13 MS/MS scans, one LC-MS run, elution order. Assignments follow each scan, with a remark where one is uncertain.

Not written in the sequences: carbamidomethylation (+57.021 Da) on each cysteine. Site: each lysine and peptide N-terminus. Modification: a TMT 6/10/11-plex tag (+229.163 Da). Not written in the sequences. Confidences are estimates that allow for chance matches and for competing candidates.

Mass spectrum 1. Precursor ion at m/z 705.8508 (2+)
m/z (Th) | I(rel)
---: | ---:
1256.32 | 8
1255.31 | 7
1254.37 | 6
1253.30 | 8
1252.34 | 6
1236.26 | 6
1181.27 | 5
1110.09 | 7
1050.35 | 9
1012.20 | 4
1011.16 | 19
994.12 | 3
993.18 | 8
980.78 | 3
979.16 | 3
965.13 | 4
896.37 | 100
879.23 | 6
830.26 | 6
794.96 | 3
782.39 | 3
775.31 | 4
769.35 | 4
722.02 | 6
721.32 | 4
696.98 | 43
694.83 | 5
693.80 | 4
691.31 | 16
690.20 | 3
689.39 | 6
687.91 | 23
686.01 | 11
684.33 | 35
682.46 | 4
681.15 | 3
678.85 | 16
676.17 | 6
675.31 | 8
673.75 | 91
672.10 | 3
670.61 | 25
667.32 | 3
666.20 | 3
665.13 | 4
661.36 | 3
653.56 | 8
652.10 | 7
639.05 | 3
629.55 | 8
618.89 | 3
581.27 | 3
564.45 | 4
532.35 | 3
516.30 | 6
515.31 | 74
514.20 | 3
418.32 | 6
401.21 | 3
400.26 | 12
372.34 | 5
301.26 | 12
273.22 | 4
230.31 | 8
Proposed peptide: AVN[+0.9840]NSNYGWR 99%
Formula: C59[13C]4H92N17[15N]O19
Calculated monoisotopic mass: 1409.6891 Da
Species: Homo sapiens
Measured neutral mass: 1409.687 Da
Interpreted peaks: 896.37 y7+ | 515.31 b3+ | 696.98 parent-H2O++ | 1011.16 y8+ | 400.26 b2+ | 301.26 b1+ | 1050.35 b8+ | 830.26 b6+ | 418.32 y3+ | 879.23 y7-NH3+ | 516.30 b3+ isotope | 372.34 a2+ | 1012.20 y8+ isotope | 273.22 a1+ | 782.39 y6+ | 581.27 y4+

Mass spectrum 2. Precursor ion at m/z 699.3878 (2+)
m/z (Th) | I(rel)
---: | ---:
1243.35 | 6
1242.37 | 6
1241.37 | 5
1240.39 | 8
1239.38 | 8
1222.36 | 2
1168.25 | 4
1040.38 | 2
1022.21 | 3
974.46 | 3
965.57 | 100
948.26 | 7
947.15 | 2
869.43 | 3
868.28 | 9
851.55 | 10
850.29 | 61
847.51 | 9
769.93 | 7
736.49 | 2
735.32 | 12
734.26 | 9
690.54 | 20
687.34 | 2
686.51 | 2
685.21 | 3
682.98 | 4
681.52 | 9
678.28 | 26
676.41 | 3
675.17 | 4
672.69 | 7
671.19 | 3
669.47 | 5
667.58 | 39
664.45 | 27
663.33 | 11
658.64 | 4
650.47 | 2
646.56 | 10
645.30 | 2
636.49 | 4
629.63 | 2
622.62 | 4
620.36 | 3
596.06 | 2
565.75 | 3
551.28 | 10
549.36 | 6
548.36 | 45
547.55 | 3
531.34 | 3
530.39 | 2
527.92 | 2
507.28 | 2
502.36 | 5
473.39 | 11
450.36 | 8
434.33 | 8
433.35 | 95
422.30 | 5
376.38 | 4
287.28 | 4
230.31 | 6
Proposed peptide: GYTLADN[+0.9840]GK 99%
Formula: C56[13C]8H102N12[15N]2O20
Calculated monoisotopic mass: 1396.7604 Da
Species: Homo sapiens
Measured neutral mass: 1396.761 Da
Interpreted peaks: 965.57 b7+ | 433.35 y2+ | 850.29 b6+ | 548.36 y3+ | 664.45 b4+ | 690.54 parent-H2O++ | 735.32 b5+ | 663.33 y4+ | 551.28 b3+ | 734.26 y5+ | 847.51 y6+ | 434.33 y2+ isotope | 450.36 b2+ | 549.36 y3+ isotope | 422.30 a2+ | 376.38 y1+ | 636.49 a4+ | 287.28 b1+ | 531.34 y3-NH3+ | 645.30 y4-H2O+ | 736.49 b5+ isotope | 530.39 y3-H2O+

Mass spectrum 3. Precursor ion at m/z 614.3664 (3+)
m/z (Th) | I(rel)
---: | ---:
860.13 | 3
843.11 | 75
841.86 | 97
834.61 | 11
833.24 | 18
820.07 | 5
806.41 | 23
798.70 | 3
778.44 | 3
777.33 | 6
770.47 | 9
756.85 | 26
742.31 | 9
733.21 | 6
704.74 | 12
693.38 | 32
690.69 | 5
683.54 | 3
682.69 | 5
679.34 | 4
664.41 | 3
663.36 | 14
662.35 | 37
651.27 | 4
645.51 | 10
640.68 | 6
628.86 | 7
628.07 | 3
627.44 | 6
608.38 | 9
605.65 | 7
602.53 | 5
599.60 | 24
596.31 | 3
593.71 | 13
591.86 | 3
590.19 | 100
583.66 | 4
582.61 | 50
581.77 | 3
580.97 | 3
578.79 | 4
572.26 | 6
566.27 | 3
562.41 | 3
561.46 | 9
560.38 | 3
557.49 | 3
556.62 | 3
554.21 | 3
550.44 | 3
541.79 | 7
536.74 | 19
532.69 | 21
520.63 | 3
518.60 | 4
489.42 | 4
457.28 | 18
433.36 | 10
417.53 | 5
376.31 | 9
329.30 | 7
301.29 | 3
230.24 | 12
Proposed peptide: VFKTEDTQGK selected as M+1 99%
Formula: C74[13C]12H141N16[15N]3O24
Calculated monoisotopic mass: 1839.0710 Da
Species: Homo sapiens
Measured neutral mass: 1840.077 Da (M+1 peak)
Interpreted peaks: 590.19 b6++ | 662.35 y4+ | 756.85 y9++ | 532.69 b5++ | 663.36 y4+ isotope | 704.74 b8++ | 433.36 y2+ | 608.38 parent-H2O+++ | 376.31 y1+ | 561.46 y3+ | 329.30 b1+ | 777.33 y5+ | 778.44 y5+ isotope | 562.41 y3+ isotope | 301.29 a1+

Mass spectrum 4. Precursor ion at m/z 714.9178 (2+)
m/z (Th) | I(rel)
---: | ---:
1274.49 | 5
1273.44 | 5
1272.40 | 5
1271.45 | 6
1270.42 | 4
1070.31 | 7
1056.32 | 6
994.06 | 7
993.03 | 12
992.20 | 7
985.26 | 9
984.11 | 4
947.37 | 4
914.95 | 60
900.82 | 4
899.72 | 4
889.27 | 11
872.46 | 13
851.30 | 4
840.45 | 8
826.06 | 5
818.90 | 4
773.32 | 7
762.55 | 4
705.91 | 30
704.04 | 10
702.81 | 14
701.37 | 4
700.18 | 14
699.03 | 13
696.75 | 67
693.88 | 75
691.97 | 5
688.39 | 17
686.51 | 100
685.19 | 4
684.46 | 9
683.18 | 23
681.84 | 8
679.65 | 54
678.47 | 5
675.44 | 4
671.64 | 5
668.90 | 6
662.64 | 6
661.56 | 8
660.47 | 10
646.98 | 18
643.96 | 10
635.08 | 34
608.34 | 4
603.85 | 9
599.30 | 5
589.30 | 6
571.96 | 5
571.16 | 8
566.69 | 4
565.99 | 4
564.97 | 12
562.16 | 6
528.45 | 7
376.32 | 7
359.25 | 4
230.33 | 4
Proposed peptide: ETQ[+0.9840]ALVLAPTR 50% / anything else 50%
Measured neutral mass: 1427.821 Da
Interpreted peaks: 705.91 parent-H2O++ | 872.46 b6+ | 660.47 b4+ | 571.16 b3-H2O+ | 840.45 y8+ | 773.32 b5+ | 589.30 b3+ | 359.25 b1+

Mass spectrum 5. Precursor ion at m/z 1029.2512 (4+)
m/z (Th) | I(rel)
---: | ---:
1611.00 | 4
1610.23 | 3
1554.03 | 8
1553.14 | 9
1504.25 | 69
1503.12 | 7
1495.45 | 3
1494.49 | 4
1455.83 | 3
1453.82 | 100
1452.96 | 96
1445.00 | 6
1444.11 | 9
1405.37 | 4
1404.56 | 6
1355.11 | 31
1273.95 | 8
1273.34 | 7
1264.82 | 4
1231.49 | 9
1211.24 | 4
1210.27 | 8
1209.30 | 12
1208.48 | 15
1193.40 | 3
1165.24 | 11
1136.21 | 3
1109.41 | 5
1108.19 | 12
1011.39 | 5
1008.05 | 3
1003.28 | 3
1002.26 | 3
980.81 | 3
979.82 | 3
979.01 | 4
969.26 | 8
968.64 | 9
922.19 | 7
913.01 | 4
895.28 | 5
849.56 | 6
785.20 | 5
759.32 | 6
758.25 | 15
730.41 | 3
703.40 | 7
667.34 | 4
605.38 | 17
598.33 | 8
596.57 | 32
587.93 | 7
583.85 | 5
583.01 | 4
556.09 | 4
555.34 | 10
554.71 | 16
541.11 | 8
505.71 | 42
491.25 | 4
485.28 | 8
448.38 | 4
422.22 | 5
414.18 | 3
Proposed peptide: AIALCHNVTPVYESNGVTDQAEAEKQYEDSCR selected as M+1 65% / AIALCHNVTPVYESN[+0.9840]GVTDQAEAEKQYEDSCR 25%
Either deamidation, or the instrument picked a heavier isotope.
Species: Homo sapiens
Measured neutral mass: 4112.976 Da (M+1 peak)
Interpreted peaks (best match): 1452.96 y23++ | 505.71 b7++ | 605.38 b9++ | 554.71 b8++ | 758.25 b5+ | 1208.48 y19++ | 1108.19 y17++ | 1165.24 y18++ | 1444.11 y23-NH3++ or y23-H2O++ | 1553.14 y25++ | 1231.49 b29+++ | 968.64 y23+++ | 598.33 b4+ | 485.28 b3+ | 1503.12 y24++ | 703.40 b11++ | 759.32 b5+ isotope | 422.22 y3+ | 895.28 b6+ | 448.38 b6++ | 1136.21 b19++ | 414.18 b2+

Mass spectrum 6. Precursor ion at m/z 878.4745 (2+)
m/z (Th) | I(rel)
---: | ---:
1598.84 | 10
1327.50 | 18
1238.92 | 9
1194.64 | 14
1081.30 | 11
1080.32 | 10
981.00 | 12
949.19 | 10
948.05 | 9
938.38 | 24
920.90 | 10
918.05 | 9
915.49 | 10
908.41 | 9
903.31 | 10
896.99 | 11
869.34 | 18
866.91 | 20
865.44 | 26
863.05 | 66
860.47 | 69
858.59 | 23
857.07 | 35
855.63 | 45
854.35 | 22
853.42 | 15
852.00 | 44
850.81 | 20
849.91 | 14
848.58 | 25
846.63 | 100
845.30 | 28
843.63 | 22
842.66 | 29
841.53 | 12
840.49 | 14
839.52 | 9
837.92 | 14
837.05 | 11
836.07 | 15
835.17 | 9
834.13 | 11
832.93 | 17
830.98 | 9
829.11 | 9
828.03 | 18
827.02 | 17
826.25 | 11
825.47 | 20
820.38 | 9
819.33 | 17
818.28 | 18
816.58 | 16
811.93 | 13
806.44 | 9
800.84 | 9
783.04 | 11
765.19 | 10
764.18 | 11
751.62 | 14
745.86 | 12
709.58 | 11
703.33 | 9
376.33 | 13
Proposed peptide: EEGASDYVLWK selected as M+1 45% / anything else 55%
Measured neutral mass: 1754.934 Da (M+1 peak)
Interpreted peaks: 818.28 b6+ | 376.33 y1+ | 1080.32 b8+ | 703.33 b5+

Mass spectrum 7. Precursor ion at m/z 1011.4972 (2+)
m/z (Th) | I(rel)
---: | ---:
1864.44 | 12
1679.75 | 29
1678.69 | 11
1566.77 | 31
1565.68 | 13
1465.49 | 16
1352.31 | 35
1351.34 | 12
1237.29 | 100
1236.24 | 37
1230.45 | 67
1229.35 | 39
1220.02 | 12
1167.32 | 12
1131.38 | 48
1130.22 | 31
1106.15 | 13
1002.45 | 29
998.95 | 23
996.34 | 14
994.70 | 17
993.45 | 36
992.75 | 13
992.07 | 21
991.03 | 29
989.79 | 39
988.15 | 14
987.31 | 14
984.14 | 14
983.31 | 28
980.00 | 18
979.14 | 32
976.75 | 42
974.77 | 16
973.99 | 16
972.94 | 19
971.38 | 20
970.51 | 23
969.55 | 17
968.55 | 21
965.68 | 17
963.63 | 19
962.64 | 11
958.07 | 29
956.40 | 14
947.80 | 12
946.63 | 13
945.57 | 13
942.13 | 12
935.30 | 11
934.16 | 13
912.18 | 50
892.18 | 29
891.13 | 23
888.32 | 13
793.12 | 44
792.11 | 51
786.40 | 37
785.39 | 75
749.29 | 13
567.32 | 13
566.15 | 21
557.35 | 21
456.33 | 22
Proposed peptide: LLTLDSEEVPEACCR selected as M+1 99%
Formula: C81[13C]4H142N21[15N]O30S2
Calculated monoisotopic mass: 2019.9808 Da
Species: Homo sapiens
Measured neutral mass: 2020.980 Da (M+1 peak)
Interpreted peaks: 785.39 b5+ | 792.11 y6+ | 1229.35 b9+ | 1236.24 y10+ | 786.40 b5+ isotope | 1130.22 b8+ | 983.31 b7-H2O+ | 891.13 y7+ | 456.33 b2+ | 557.35 b3+ | 566.15 y4+ or y9-H2O++ | 984.14 b7-H2O+ isotope | 1565.68 y13+ | 1351.34 y11+ | 1678.69 y14+

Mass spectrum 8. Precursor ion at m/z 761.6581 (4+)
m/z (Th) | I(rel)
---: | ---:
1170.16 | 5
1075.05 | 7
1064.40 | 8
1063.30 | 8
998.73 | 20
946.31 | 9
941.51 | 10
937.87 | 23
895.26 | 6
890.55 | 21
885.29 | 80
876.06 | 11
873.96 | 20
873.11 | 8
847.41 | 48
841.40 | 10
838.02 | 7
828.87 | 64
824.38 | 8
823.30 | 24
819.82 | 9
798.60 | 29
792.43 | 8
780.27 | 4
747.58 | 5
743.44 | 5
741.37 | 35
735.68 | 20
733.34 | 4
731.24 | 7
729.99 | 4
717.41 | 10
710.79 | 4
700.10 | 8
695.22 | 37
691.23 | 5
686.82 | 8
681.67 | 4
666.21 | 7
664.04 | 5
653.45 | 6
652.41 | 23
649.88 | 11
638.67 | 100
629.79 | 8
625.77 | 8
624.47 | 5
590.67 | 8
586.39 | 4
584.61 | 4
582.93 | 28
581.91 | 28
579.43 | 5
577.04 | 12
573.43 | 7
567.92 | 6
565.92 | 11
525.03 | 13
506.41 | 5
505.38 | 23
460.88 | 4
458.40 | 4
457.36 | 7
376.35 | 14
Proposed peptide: HLVDEPQNLIKQN[+0.9840]CDQFEK 55% / HLVDEPQNLIKQ[+0.9840]NCDQFEK 15% / HLVDEPQN[+0.9840]LIKQNCDQFEK 15% / anything else 15%
The fragments leave the site open.
Species: Bos taurus
Measured neutral mass: 3042.603 Da
Interpreted peaks (best match): 638.67 b9++ | 885.29 y10++ | 828.87 y9++ | 847.41 b17+++ | 695.22 b10++ | 741.37 y14+++ | 582.93 b11+++ | 581.91 b8++ | 823.30 b5+ | 652.41 y3+ | 937.87 b12++ | 505.38 y2+ | 890.55 b18+++ | 998.73 y12++ | 873.96 b11++ | 376.35 y1+ | 525.03 b7++ | 876.06 y10-H2O++ | 649.88 y8++ | 717.41 b14+++ | 941.51 y11++ | 824.38 b5+ isotope | 1075.05 b14++ | 653.45 y3+ isotope | 579.43 b3+ | 506.41 y2+ isotope | 460.88 b6++

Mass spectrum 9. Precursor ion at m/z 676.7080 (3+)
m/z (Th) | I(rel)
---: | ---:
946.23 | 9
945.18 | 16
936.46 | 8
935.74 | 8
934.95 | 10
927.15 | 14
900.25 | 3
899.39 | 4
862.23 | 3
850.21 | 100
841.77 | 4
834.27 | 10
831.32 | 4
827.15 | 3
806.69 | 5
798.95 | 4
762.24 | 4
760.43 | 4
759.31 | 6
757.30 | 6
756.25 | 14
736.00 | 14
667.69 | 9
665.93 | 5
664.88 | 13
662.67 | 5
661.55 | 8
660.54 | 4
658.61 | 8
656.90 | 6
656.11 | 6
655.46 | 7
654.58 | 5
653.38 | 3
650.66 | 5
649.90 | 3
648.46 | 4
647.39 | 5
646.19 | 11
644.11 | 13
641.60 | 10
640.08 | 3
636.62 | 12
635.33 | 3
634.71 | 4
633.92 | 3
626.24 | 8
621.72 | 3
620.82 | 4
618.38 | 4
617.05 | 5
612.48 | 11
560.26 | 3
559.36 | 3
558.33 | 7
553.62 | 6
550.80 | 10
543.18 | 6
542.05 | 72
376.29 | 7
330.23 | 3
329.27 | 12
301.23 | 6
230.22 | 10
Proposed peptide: VPMSSVDLGRPVQAWR selected as M+1 99%
Formula: C87[13C]4H148N25[15N]O24S
Calculated monoisotopic mass: 2026.0985 Da
Species: Homo sapiens
Measured neutral mass: 2027.102 Da (M+1 peak)
Interpreted peaks: 850.21 y15++ | 542.05 y9++ or y4-H2O+ | 945.18 b7+ | 736.00 y13++ | 927.15 b15++ | 756.25 y6+ | 644.11 b4+ | 329.27 b1+ | 636.62 b10++ | 834.27 b14++ | 946.23 b7+ isotope | 757.30 y6+ isotope | 560.26 y4+

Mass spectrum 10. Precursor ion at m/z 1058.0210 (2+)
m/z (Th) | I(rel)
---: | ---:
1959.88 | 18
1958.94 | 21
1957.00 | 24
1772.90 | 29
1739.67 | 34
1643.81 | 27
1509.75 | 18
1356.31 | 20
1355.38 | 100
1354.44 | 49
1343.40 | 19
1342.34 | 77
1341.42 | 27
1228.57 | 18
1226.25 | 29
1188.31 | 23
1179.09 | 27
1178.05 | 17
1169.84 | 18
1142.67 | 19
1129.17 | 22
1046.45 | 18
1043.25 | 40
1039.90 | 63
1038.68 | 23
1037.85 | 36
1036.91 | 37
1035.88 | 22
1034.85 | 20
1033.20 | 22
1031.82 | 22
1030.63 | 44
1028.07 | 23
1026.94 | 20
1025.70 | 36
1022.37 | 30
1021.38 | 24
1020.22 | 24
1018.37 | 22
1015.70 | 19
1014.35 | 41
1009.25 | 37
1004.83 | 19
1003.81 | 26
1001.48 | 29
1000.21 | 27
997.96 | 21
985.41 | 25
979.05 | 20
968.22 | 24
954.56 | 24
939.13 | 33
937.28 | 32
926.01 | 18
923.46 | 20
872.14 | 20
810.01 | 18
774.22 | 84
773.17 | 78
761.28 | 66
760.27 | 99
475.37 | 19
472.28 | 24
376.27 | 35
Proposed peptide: IEWDYECEPGMVK selected as M+1 40% / TCNSEESGNFPMRK 5% / anything else 55%
Different peptides fit this precursor.
Measured neutral mass: 2114.027 Da (M+1 peak)
Interpreted peaks (best match): 760.27 y5+ | 773.17 b4+ | 1354.44 b8+ | 376.27 y1+ | 1341.42 y9+ | 472.28 b2+ | 475.37 y2+

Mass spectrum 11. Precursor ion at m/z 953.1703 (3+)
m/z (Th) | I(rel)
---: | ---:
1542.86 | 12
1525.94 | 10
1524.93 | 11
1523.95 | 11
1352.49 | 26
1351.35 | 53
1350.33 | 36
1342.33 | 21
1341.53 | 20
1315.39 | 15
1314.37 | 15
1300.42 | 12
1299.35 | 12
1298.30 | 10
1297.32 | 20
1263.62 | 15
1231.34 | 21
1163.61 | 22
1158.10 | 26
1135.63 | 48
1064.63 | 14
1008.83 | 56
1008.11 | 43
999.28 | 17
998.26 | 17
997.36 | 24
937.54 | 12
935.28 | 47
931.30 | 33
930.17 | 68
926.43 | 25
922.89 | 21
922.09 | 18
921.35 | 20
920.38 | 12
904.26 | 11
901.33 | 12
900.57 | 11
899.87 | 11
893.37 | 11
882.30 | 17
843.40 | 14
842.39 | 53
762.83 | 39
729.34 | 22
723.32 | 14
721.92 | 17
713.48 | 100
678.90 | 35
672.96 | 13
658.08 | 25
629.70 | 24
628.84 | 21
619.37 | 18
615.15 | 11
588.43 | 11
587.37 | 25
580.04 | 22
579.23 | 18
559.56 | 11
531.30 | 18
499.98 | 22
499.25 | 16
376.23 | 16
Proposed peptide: KPVVDCVVSVPCFYTDAERR selected as M+2 99%
Formula: C120[13C]8H205N31[15N]2O36S2
Calculated monoisotopic mass: 2854.4876 Da
Species: Homo sapiens
Measured neutral mass: 2856.489 Da (M+2 peak)
Interpreted peaks: 930.17 y15++ | 678.90 b8++ | 587.37 b1+ | 658.08 y10++ | 729.34 y6-H2O+ | 628.84 b7++ | 1341.53 b19++ | 531.30 y4+ | 579.23 b6++ | 721.92 b9++ | 499.25 b5++ | 1263.62 b18++ | 1314.37 y10+ | 1315.39 y10+ isotope | 899.87 b12++ | 588.43 b1+ isotope | 893.37 y7-NH3+

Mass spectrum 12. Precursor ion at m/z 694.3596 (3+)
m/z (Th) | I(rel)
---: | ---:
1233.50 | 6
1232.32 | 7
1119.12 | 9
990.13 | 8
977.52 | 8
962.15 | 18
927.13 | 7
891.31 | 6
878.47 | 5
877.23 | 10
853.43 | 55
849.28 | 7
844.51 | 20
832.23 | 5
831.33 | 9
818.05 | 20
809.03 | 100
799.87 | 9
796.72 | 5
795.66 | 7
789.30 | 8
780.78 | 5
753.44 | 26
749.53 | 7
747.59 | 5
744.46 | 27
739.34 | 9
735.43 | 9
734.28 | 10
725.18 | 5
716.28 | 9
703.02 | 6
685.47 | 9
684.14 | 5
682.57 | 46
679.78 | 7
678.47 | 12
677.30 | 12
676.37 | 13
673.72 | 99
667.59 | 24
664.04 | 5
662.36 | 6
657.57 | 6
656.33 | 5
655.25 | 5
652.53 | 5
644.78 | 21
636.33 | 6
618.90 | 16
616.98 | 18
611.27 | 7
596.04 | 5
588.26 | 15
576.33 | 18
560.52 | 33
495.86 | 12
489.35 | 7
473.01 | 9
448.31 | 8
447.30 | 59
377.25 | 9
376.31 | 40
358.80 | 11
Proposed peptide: MSGGWELELN[+0.9840]GTEAK 85% / anything else 15%
Formula: C85[13C]8H147N19[15N]2O30S
Calculated monoisotopic mass: 2080.0553 Da
Species: Homo sapiens
Measured neutral mass: 2080.057 Da
Interpreted peaks: 809.03 b13-H2O++ | 447.30 y2+ | 853.43 b14++ | 376.31 y1+ | 560.52 b8++ | 744.46 b12-H2O++ | 753.44 b12++ | 667.59 y10++ | 844.51 b14-H2O++ | 818.05 b13++ | 576.33 y3+ | 616.98 b9++ | 495.86 b7++ | 877.23 b6+ | 734.28 y5+ | 716.28 y5-H2O+ | 377.25 y1+ isotope | 831.33 y6-H2O+ | 789.30 y12++ | 703.02 b11++

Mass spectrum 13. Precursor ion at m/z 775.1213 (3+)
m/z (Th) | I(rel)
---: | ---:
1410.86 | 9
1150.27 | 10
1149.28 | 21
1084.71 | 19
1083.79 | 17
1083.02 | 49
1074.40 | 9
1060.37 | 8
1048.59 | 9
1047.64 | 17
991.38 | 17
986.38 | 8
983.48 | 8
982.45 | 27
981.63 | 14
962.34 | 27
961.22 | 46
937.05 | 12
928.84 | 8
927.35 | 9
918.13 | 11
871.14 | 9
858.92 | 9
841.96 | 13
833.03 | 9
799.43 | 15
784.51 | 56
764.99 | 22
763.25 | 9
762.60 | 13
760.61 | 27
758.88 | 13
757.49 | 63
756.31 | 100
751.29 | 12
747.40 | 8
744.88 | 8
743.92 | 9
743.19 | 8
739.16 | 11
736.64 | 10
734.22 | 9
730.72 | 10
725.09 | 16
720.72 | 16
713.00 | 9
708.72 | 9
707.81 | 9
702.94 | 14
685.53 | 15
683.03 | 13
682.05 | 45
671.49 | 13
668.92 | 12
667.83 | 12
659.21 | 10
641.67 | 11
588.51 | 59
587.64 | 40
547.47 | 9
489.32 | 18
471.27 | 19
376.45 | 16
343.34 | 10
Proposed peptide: IQIGN[+0.9840]TYEGRPIYVLK 98%
Formula: C102[13C]8H177N23[15N]2O29
Calculated monoisotopic mass: 2322.3353 Da
Species: Homo sapiens
Measured neutral mass: 2322.342 Da
Interpreted peaks: 756.31 b5+ | 757.49 b5+ isotope | 588.51 y3+ | 784.51 y11++ | 682.05 b10++ | 587.64 y8++ | 471.27 b2+ | 489.32 y2+ | 991.38 y15++ | 376.45 y4++ or y1+ | 841.96 y12++ | 751.29 y4+ | 918.13 b14++ or y14-H2O++ | 730.72 b11++ | 343.34 b1+ | 734.22 y10++ | 927.35 y14++

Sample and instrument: The sample was sourced from Homo sapiens. Recorded for this sample: run type: fraction series; material: hiPSC-derived pancreatic endocrine cells and adult pancreatic islets (mixed in TMT pool); extract: basic pH reversed-phase peptide fraction. Protease: trypsin. MS2 spectra: CID, acquired on Orbitrap Fusion. Low-resolution MS/MS; allow 0.5 m/z on fragment masses.